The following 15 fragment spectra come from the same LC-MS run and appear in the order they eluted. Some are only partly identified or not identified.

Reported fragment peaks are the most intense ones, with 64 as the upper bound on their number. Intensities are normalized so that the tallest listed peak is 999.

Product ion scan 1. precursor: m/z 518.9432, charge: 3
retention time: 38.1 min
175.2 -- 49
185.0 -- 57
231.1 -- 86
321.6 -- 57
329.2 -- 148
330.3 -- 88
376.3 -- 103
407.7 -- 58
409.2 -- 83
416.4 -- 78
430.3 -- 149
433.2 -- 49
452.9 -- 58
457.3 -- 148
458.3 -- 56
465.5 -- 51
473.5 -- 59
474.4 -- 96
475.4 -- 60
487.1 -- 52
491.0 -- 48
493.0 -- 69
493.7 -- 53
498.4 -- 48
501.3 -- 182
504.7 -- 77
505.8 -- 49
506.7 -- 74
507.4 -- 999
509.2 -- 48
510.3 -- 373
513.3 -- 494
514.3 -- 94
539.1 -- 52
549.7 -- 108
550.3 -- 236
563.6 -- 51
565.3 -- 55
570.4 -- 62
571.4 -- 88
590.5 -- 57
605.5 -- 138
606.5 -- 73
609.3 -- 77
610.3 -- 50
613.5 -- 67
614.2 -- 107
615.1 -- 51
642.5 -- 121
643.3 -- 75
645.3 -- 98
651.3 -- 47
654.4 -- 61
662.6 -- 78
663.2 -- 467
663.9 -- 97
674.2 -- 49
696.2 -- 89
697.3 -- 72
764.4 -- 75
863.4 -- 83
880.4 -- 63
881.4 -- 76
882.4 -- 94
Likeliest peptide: (tmt)-GNLGAGN(deam)GNLQGPR [toss-up, 40%] or anything else [toss-up, 60%]
Fragment matches: {"513.3": "p-H2O+++", "457.3": "y4", "329.2": "y3", "642.5": "b5", "549.7": "b10++", "614.2": "b11++", "571.4": "b4", "493.0": "y10++", "570.4": "y5", "458.3": "y4 isotope", "175.2": "y1"}

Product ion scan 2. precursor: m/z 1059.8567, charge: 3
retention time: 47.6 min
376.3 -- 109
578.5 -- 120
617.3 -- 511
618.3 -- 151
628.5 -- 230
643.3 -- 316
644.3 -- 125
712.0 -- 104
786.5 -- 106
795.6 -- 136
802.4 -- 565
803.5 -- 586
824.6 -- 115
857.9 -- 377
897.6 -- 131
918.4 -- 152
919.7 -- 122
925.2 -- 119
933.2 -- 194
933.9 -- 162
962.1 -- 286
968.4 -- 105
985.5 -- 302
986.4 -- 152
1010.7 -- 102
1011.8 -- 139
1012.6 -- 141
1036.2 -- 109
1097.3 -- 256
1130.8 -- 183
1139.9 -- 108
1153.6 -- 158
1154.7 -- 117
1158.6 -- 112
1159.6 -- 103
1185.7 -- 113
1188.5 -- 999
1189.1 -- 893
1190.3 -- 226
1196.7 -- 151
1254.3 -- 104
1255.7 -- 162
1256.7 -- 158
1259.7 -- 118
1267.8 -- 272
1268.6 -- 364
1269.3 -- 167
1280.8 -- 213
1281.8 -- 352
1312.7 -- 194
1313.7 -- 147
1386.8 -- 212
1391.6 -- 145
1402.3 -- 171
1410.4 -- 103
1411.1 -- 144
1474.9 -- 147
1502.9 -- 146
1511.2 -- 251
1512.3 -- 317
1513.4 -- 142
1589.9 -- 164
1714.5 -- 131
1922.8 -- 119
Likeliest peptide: (tmt)-GAP(ox)GDRGEP(ox)GPP(ox)GPAGFAGPP(ox)GADGQP(ox)GAK(tmt) [likely, 65%] or anything else [long shot, 35%]
Fragment matches: {"1188.5": "b24++", "802.4": "y6", "617.3": "y4", "1268.6": "y25++", "643.3": "b5", "985.5": "b8", "962.1": "b19++", "1097.3": "y22++", "628.5": "y11++", "1312.7": "y12", "933.9": "b18++", "1255.7": "y11", "1256.7": "y11 isotope", "986.4": "b8 isotope", "618.3": "y4 isotope", "1313.7": "y12 isotope", "1411.1": "y28++", "644.3": "b5 isotope", "578.5": "b10++", "1922.8": "b19", "824.6": "b16++", "1158.6": "y10", "376.3": "y1", "968.4": "b8-NH3", "712.0": "b13++", "1159.6": "y10 isotope", "1010.7": "b20++"}

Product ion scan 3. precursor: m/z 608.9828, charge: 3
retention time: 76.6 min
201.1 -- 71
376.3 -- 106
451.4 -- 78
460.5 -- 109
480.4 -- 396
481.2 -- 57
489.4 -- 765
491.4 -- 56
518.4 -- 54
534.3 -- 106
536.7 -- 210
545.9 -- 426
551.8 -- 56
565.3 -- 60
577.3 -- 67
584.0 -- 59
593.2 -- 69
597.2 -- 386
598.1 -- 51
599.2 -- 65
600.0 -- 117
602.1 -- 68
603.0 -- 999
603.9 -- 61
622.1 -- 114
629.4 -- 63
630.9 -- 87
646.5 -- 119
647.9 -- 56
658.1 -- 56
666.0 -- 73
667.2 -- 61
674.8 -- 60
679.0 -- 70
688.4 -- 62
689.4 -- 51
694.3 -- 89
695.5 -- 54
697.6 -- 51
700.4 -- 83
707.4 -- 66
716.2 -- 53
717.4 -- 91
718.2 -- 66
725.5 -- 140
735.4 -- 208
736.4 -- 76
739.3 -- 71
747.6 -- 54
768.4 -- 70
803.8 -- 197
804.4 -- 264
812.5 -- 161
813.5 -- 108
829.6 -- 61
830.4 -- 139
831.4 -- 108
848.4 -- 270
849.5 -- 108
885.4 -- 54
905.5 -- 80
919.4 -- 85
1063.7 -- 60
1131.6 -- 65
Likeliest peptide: TVSYNGILGPEC(cam)GTK(tmt) [near certain, 99%]
Organism: Homo sapiens
Fragment matches: {"603.0": "p-H2O+++", "489.4": "y7++", "545.9": "y8++", "480.4": "y7-H2O++", "848.4": "b8", "804.4": "y13-NH3++ or y13-H2O++", "536.7": "y8-H2O++", "735.4": "b7", "725.5": "b14++", "830.4": "b8-H2O", "646.5": "b12++", "849.5": "b8 isotope", "376.3": "y1", "534.3": "y3", "717.4": "b7-H2O", "694.3": "y4", "630.9": "y10++", "905.5": "b9", "736.4": "b7 isotope", "201.1": "b2", "1131.6": "b11", "674.8": "b13++", "565.3": "b5"}

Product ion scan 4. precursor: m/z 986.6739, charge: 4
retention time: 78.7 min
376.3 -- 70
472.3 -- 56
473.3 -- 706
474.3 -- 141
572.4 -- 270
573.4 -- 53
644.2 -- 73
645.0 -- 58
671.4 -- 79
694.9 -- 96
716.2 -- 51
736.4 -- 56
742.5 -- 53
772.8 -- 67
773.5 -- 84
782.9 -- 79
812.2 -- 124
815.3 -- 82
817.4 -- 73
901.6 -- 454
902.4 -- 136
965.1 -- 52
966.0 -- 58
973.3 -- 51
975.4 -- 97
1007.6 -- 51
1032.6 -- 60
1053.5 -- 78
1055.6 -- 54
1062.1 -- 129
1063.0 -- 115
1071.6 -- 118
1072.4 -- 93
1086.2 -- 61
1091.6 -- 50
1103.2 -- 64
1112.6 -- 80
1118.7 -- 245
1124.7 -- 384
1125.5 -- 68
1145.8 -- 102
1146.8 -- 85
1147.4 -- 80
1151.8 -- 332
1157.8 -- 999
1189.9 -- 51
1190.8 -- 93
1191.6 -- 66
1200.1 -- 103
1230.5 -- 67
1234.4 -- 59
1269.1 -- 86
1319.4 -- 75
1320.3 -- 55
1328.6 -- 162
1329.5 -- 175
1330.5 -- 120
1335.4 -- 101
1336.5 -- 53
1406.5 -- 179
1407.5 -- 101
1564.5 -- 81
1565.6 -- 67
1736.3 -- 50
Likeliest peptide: (tmt)-C(cam)SDGYYGDSTAGTSSDC(cam)QPC(cam)PC(cam)PGGSSC(cam)AVVPK(tmt) as its M+1 isotope [very likely, 90%]
Organism: Homo sapiens
Fragment matches: {"473.3": "y2", "901.6": "y15++", "572.4": "y3", "1406.5": "b11", "1328.6": "b22++", "474.3": "y2 isotope", "812.2": "b5", "1071.6": "b18++", "1200.1": "b20++", "1335.4": "b10", "1407.5": "b11 isotope", "975.4": "b6", "1269.1": "y22++", "1564.5": "b13", "1147.4": "b8", "671.4": "y4", "1319.4": "b22-H2O++", "376.3": "y1", "772.8": "y13++", "1565.6": "b13 isotope", "1103.2": "y18++", "1234.4": "b9", "742.5": "y5", "1336.5": "b10 isotope", "573.4": "y3 isotope", "1189.9": "y20++", "1007.6": "b17++"}

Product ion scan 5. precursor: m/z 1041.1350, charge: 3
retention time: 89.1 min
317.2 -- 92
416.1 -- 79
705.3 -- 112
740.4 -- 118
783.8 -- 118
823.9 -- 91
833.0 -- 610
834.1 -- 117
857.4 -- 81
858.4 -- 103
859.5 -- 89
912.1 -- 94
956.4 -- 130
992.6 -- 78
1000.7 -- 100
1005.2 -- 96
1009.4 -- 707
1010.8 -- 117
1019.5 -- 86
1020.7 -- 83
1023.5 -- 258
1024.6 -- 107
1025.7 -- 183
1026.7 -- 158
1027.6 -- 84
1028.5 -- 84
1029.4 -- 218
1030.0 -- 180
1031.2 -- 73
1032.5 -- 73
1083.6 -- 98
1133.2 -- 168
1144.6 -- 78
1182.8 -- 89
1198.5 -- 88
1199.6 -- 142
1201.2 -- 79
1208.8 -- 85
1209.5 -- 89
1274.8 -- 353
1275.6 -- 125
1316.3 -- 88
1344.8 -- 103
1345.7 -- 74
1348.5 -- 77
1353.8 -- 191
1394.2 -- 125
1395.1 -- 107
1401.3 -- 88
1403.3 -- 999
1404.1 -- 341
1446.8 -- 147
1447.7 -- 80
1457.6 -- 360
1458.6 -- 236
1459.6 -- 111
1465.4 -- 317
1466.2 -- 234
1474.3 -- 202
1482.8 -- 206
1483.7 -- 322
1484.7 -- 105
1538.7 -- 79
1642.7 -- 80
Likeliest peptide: (tmt)-SPC(cam)PSVVAPVC(cam)GSDASTYSNEC(cam)ELQR, carrying a sodium ion in place of a proton (+21.982 Da) at an undetermined site [toss-up, 40%] or anything else [toss-up, 60%]
Fragment matches: {"1403.3": "y25++", "1009.4": "b8-H2O", "833.0": "b14++", "1457.6": "y12", "1274.8": "y23++", "1465.4": "b25-H2O++", "1458.6": "y12 isotope", "1474.3": "b25++", "1353.8": "b23++", "1133.2": "y20++", "956.4": "b7", "1394.2": "y25-H2O++", "740.4": "b5-H2O", "705.3": "y5", "1344.8": "b23-H2O++", "1083.6": "y19++", "912.1": "b16++", "317.2": "b1", "823.9": "b14-H2O++", "1182.8": "y21++", "1209.5": "b21++", "1198.5": "y9", "1401.3": "b24-H2O++", "857.4": "b6", "416.1": "y3", "1144.6": "b20++"}

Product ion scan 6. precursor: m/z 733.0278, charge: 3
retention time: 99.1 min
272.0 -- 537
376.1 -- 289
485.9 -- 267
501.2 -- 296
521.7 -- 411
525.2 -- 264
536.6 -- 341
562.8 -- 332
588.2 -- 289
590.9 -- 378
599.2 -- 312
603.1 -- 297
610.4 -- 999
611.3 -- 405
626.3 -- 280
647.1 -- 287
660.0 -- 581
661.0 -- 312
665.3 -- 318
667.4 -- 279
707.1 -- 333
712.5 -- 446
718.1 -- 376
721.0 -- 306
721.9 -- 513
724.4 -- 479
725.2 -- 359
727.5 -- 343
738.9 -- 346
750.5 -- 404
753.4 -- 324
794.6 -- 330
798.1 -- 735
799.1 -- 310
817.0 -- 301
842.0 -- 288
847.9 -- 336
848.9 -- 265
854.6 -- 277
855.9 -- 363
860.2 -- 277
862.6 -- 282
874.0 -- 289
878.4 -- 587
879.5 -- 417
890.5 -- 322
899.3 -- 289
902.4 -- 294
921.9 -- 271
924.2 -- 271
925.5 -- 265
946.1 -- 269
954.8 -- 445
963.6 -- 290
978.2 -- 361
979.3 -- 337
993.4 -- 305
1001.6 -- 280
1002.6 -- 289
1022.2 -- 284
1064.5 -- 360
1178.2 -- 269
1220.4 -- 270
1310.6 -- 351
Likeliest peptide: (tmt)-IGTDGTQVAM(ox)VQ(deam)FTDDPR [very likely, 95%]
Organism: Homo sapiens
Fragment matches: {"610.4": "b10++", "798.1": "b13++", "660.0": "b11++", "272.0": "y2", "724.4": "b12++", "712.5": "y12++", "750.5": "y6", "978.2": "y8", "536.6": "b9++", "599.2": "y10++", "603.1": "y5", "501.2": "b3", "902.4": "b7", "963.6": "b16++", "899.3": "y16++", "1001.6": "b8"}

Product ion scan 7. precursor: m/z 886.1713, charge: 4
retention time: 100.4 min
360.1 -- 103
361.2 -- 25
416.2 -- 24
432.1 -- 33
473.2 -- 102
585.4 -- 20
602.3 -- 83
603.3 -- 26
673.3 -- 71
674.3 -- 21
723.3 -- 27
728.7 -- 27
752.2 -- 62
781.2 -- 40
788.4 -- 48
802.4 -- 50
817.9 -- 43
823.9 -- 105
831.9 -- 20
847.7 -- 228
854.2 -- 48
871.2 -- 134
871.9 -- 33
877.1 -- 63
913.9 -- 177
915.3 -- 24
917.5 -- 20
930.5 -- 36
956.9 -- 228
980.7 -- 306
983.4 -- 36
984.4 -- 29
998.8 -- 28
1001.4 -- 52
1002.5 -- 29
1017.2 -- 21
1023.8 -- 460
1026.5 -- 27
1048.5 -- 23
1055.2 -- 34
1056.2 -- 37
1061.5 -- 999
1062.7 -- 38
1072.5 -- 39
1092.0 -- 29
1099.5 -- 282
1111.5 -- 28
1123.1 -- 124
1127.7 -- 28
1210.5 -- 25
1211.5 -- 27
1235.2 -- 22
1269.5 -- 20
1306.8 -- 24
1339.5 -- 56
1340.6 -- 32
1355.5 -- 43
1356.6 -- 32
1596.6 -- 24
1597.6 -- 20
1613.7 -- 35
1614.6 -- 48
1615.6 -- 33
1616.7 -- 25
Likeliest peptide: (tmt)-RK(tmt)QDDADQDMMMAGMASQAAQEAEINAR as its M+1 isotope [likely, 80%] or anything else [long shot, 20%]
Fragment matches: {"1061.5": "b25+++", "1023.8": "b24+++", "980.7": "b23+++", "1099.5": "b26+++", "956.9": "b22+++", "847.7": "b19+++", "913.9": "b21+++", "871.2": "b20+++", "1123.1": "b27+++", "823.9": "b18+++", "360.1": "y3", "473.2": "y4", "602.3": "y5", "673.3": "y6", "1001.4": "y9", "802.4": "y7", "1072.5": "y10", "983.4": "y9-H2O", "930.5": "y8", "1002.5": "y9 isotope", "1092.0": "b15++", "1211.5": "y23-H2O++", "1026.5": "b14++", "603.3": "y5 isotope", "361.2": "y3 isotope", "1235.2": "b18++", "674.3": "y6 isotope"}

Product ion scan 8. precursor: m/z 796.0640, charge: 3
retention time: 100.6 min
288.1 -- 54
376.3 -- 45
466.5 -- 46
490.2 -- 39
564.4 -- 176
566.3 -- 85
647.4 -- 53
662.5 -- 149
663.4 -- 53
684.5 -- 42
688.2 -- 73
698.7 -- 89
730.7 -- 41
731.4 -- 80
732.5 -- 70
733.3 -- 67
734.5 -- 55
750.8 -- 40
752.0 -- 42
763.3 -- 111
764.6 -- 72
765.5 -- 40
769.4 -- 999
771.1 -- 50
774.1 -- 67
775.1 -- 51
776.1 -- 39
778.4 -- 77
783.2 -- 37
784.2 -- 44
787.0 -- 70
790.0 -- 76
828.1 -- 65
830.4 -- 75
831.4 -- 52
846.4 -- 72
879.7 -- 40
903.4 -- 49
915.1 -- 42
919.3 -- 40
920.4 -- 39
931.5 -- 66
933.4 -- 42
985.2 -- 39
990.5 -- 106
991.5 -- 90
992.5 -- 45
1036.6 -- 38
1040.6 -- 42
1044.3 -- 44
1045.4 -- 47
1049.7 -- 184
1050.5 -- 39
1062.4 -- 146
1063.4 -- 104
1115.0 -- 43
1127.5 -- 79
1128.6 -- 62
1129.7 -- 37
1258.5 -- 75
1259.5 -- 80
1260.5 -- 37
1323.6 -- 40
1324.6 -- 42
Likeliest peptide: (tmt)-MEENLSEPVHC(cam)VSLNEIR as its M+1 isotope [near certain, 99%]
Organism: Homo sapiens
Fragment matches: {"769.4": "b11-H2O++", "1049.7": "b16++", "564.4": "y9++", "662.5": "y11++", "1062.4": "b7", "990.5": "y8", "1063.4": "b7 isotope", "698.7": "b10++", "731.4": "y6", "1127.5": "y9", "778.4": "b11++", "830.4": "y7", "1258.5": "b9", "846.4": "b5", "1128.6": "y9 isotope", "288.1": "y2", "831.4": "y7 isotope", "1045.4": "b7-NH3", "933.4": "b6", "1323.6": "y11", "490.2": "b2"}

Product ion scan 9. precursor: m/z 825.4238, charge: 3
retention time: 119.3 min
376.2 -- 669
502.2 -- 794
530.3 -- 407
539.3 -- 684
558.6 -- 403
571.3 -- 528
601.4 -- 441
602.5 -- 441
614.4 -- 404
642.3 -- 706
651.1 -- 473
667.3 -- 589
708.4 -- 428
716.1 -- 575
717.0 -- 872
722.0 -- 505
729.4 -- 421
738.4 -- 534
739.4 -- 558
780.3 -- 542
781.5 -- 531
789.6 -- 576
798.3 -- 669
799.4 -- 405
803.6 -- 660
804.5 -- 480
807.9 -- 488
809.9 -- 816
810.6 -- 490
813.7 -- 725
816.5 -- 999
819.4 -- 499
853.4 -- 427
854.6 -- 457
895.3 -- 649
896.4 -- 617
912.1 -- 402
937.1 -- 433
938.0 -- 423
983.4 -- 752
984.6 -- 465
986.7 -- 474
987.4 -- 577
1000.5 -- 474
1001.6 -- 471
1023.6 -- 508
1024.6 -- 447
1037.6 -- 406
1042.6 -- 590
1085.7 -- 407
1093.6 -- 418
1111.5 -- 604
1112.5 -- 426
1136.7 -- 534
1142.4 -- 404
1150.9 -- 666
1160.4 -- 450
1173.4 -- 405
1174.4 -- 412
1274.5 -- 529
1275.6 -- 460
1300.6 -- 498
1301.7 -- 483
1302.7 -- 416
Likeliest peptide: (tmt)-ELVASSPEMGQDFDHVTLLR as its M+1 isotope [very likely, 90%]
Organism: Homo sapiens
Fragment matches: {"816.5": "b6", "502.2": "y4", "642.3": "b4", "1042.6": "b8", "738.4": "y6", "571.3": "b3", "1300.6": "y11", "1301.7": "y11 isotope", "986.7": "b16++", "1000.5": "y8", "651.1": "y11++", "601.4": "y5", "937.1": "b15++", "853.4": "y7", "729.4": "b5", "1093.6": "b18++"}

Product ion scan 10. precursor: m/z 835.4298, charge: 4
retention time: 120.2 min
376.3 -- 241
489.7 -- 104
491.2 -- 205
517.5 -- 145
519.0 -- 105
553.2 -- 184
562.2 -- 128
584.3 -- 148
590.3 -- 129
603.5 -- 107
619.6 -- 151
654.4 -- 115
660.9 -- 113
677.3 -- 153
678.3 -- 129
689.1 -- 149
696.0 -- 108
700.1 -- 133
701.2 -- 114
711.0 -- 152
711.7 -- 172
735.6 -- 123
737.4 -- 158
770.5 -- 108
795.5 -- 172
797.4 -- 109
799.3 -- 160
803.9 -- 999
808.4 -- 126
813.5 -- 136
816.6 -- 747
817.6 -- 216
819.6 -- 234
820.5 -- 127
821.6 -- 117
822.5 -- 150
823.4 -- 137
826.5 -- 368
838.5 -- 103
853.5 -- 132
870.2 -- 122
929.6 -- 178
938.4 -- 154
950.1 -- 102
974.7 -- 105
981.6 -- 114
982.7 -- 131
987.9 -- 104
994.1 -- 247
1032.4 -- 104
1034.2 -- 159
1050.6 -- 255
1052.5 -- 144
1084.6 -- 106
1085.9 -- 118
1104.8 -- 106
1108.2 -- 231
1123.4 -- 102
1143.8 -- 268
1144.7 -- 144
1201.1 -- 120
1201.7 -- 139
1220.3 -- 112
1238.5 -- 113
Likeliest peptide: (tmt)-K(tmt)LDDYLNTPLPEEIDANTC(cam)GEDK(tmt) as its M+1 isotope [very likely, 85%] or anything else [long shot, 15%]
Organism: Homo sapiens
Fragment matches: {"816.6": "b10++", "1143.8": "b16++", "1050.6": "b14++", "994.1": "b13++", "376.3": "y1", "1108.2": "b15++", "491.2": "y2", "929.6": "b12++", "938.4": "y6", "677.3": "y4", "1052.5": "y7", "1238.5": "y9", "660.9": "b7++", "1123.4": "y8 or y18++"}

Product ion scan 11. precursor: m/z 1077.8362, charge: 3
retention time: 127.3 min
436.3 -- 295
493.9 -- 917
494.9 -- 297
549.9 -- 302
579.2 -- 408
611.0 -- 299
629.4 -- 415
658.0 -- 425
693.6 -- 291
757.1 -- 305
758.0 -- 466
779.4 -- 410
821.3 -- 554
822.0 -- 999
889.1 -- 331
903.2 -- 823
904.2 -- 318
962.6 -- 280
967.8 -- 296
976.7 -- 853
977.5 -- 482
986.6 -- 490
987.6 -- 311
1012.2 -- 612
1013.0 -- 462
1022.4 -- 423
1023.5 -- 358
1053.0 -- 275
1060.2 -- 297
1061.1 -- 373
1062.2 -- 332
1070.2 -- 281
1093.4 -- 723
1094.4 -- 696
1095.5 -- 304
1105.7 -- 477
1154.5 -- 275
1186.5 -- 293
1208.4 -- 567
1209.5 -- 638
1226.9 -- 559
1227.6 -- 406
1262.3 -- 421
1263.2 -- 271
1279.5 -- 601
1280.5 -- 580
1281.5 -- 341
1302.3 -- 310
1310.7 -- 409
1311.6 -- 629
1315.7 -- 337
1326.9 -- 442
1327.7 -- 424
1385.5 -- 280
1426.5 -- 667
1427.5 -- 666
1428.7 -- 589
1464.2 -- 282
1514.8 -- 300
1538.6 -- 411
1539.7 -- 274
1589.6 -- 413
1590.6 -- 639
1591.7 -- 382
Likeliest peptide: (tmt)-RQDLEDSLQAQ(deam)QYFADANEAESWMR [toss-up, 40%] or (tmt)-RQDLEDSLQ(deam)AQQYFADANEAESWMR [long shot, 25%] or (tmt)-RQDLEDSLQAQQYFADANEAESWMR as its M+1 isotope [long shot, 15%] or (tmt)-RQDLEDSLQAQQ(deam)YFADANEAESWMR [long shot, 15%]
Organism: Homo sapiens
Fragment matches (top candidate): {"822.0": "b12++", "493.9": "b6++", "1093.4": "y9", "1426.5": "y12", "1427.5": "y12 isotope", "1279.5": "y11", "1280.5": "y11 isotope", "1208.4": "y10", "1226.9": "b19++", "986.6": "b6", "1105.7": "b17++", "758.0": "b11++", "658.0": "b9++", "1022.4": "y8", "629.4": "b3", "1589.6": "y13", "779.4": "y6", "579.2": "y4", "987.6": "b6 isotope", "1302.3": "y22++", "967.8": "b14-H2O++", "436.3": "b5++", "1186.5": "b8", "693.6": "b10++", "1070.2": "b16++"}

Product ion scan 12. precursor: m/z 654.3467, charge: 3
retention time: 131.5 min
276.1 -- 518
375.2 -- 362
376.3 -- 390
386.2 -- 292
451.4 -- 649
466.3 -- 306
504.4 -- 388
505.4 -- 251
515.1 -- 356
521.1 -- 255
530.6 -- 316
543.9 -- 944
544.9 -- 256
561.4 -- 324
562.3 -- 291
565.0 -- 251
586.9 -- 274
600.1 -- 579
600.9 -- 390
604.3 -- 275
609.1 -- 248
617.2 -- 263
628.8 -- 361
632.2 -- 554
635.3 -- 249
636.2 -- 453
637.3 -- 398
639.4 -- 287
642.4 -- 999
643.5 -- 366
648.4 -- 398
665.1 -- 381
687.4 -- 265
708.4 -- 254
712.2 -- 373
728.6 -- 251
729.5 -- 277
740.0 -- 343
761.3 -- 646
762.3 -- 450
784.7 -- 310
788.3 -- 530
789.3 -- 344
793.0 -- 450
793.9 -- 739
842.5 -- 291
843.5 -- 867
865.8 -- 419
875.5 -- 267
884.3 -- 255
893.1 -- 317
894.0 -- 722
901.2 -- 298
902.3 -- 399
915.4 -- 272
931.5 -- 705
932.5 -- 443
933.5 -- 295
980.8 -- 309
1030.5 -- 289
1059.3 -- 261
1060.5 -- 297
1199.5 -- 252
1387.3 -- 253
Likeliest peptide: (tmt)-GQFPELQGLEQ(deam)EVTR [toss-up, 55%] or (tmt)-GQFPELQ(deam)GLEQEVTR [long shot, 20%] or (tmt)-GQFPELQGLEQEVTR as its M+1 isotope [long shot, 10%] or anything else [long shot, 15%]
Organism: Homo sapiens
Fragment matches (top candidate): {"543.9": "b8++", "843.5": "b13++", "793.9": "b12++", "894.0": "b14++", "600.1": "b9++", "788.3": "b5", "276.1": "y2", "762.3": "y6", "648.4": "p-H2O+++", "665.1": "b10++", "375.2": "y3", "515.1": "b7++", "789.3": "b5 isotope", "530.6": "y9++", "1060.5": "y9", "729.5": "b11++", "915.4": "y8-NH3", "875.5": "y7", "884.3": "b6-NH3", "1199.5": "b9"}

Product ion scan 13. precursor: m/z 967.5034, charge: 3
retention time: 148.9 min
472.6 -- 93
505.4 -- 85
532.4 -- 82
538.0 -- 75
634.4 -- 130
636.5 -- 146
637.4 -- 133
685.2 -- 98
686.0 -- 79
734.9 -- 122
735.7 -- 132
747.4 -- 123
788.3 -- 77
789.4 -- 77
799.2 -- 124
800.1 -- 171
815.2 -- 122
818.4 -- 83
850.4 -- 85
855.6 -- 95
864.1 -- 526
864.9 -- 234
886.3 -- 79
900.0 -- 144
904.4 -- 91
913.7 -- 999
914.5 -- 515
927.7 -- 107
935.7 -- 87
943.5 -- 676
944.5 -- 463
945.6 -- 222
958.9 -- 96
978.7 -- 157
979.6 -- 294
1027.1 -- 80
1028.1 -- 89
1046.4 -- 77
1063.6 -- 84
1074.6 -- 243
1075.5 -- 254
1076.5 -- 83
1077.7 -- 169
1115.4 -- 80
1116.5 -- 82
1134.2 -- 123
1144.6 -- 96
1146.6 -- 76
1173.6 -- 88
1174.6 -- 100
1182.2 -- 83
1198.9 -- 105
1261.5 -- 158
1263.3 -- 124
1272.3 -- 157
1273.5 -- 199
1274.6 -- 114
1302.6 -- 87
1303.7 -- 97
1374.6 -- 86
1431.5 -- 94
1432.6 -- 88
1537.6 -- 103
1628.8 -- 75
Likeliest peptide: (tmt)-VWAHYEEQPVEEVMPVLEEK(tmt) as its M+1 isotope [long shot, 20%] or (tmt)-VWAHYEEQ(deam)PVEEVMPVLEEK(tmt) [long shot, 20%] or anything else [toss-up, 60%]
Fragment matches (top candidate): {"913.7": "b13++", "943.5": "y6", "864.1": "b12++", "944.5": "y6 isotope", "1074.6": "y7", "634.4": "y3", "747.4": "y4", "734.9": "b10++", "1144.6": "b7", "1173.6": "y8", "1302.6": "y9", "505.4": "y2", "886.3": "b5", "538.0": "y7++"}

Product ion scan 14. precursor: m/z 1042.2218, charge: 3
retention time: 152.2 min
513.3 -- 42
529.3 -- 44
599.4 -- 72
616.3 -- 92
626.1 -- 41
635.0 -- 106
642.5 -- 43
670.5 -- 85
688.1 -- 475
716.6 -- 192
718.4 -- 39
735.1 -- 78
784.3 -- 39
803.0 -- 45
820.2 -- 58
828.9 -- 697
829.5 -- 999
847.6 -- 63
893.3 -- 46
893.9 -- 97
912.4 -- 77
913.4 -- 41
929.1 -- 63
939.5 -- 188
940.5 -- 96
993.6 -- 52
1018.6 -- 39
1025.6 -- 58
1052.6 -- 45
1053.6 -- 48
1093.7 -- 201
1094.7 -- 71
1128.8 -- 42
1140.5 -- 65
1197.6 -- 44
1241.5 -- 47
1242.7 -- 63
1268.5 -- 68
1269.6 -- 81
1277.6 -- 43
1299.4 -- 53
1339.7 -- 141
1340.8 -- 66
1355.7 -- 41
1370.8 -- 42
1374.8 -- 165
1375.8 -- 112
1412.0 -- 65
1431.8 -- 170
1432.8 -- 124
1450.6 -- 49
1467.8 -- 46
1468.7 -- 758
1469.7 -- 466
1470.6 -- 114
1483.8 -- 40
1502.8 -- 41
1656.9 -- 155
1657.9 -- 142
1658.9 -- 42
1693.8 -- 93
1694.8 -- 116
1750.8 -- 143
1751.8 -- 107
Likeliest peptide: (tmt)-EQEPAQLN(deam)GAAEPGAGPPQLPEALLLQR [very likely, 95%]
Organism: Homo sapiens
Fragment matches: {"1468.7": "b12", "828.9": "y16++", "688.1": "y12++", "1469.7": "b12 isotope", "1093.7": "b20++", "716.6": "y13++", "939.5": "y8", "1431.8": "y13", "1374.8": "y12", "1656.9": "y16", "1750.8": "b16", "1657.9": "y16 isotope", "1339.7": "b11", "1432.8": "y13 isotope", "1694.8": "b15 isotope", "1375.8": "y12 isotope", "1751.8": "b16 isotope", "635.0": "b10++", "893.9": "y17++", "940.5": "y8 isotope", "1693.8": "b15", "616.3": "b3", "670.5": "b11++", "912.4": "b6", "1268.5": "b10", "1340.8": "b11 isotope", "1140.5": "b8", "929.1": "y18++", "847.6": "b15++", "1025.6": "b7", "1450.6": "b12-H2O", "1052.6": "y9", "803.0": "b14-H2O++", "529.3": "y4", "642.5": "y5", "1502.8": "y14", "913.4": "b6 isotope", "784.3": "b5"}

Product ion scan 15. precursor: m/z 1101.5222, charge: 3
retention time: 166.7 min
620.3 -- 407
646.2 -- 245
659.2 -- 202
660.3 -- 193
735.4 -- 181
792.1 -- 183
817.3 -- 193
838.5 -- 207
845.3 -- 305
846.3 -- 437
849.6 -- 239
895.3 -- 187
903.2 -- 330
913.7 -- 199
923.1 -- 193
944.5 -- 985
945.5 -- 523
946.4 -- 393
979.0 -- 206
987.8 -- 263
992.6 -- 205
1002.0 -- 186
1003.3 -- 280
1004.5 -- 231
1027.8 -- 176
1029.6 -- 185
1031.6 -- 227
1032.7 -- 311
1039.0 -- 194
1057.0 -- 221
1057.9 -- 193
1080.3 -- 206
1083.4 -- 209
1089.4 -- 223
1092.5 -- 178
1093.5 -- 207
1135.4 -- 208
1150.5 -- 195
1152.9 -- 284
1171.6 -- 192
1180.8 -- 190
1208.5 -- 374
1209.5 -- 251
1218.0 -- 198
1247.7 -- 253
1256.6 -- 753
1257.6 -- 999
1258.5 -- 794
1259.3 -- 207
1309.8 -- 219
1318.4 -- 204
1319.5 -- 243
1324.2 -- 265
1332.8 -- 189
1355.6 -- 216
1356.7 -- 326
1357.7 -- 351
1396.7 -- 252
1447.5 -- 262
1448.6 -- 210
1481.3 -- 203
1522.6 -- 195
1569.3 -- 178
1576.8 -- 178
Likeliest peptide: (tmt)-GDPFQN(deam)DPFAEQQTTSTDPFGGDPFK(tmt) [toss-up, 45%] or (tmt)-GDPFQ(deam)NDPFAEQQTTSTDPFGGDPFK(tmt) [long shot, 25%] or (tmt)-GDPFQNDPFAEQ(deam)QTTSTDPFGGDPFK(tmt) [long shot, 15%] or anything else [long shot, 15%]
Organism: Homo sapiens
Fragment matches (top candidate): {"620.3": "y3", "1208.5": "y9", "903.2": "b14++", "1396.7": "y11", "1209.5": "y9 isotope", "646.2": "b4", "1319.5": "b10", "1093.5": "y8", "992.6": "y16++", "1150.5": "y19++", "1039.0": "b17-H2O++", "735.4": "y4", "1576.8": "b12", "1027.8": "y17++"}

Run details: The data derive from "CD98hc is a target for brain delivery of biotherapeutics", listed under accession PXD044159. Organism: Homo sapiens. Digestion enzyme: trypsin. Run on Orbitrap Fusion, fragmented with CID. The fragment scans are low resolution (about ±0.5 m/z).